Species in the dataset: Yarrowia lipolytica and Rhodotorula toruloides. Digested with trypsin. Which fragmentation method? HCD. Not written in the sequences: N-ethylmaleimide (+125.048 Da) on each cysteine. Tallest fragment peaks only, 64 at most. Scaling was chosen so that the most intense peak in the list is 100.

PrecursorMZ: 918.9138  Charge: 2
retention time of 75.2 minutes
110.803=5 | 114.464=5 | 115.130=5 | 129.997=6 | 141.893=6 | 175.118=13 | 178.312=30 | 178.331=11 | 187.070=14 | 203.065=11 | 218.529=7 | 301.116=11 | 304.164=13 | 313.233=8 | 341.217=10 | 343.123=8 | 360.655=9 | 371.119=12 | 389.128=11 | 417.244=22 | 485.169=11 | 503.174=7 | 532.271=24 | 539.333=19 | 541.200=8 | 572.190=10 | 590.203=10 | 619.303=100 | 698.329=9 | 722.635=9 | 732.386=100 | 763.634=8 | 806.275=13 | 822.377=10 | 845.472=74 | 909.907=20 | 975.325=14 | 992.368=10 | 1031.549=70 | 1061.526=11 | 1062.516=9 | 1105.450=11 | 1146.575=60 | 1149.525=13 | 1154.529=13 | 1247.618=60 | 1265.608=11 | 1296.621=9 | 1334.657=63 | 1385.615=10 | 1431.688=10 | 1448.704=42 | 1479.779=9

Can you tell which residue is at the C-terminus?
R, that is, arginine.

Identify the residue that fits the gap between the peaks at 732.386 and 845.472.
The gap equals 113.086 and corresponds to leucine or isoleucine (L/I), which has a residue mass of 113.084.

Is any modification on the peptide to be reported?
None to report.

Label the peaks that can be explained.
175.118 -> y1 +R, 417.244 -> y3 +EL, 532.271 -> y4 +D, 619.303 -> y5 +S, 732.386 -> y6 +L, 845.472 -> y7 +L, 1031.549 -> y8 +W, 1146.575 -> y9 +D, 1247.618 -> y10 +T, 1334.657 -> y11 +S, 1448.704 -> y12 +N, 203.065 -> b2 +SD, 389.128 -> b4 +GE, 503.174 -> b5 +N, 590.203 -> b6 +S, 806.275 -> b8 +TD, 992.368 -> b9 +W, 1105.450 -> b10 +L, 371.119 -> b4-H2O, 572.190 -> b6-H2O, 975.325 -> b9-NH3, 909.907 -> p-H2O(2+), 187.070 -> int(GE)

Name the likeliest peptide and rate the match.
1) SDGENSTDWLLSDELR: 0.99

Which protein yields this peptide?
Proteophosphoglycan ppg4 (AAT19DRAFT_10915, A0A2S9ZYB9, Rhodotorula toruloides), residues 180 to 195 (other genes whose proteins hold it: 1).

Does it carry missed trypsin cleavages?
No.

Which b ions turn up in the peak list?
b2, b4, b5, b6, b8, b9 and b10.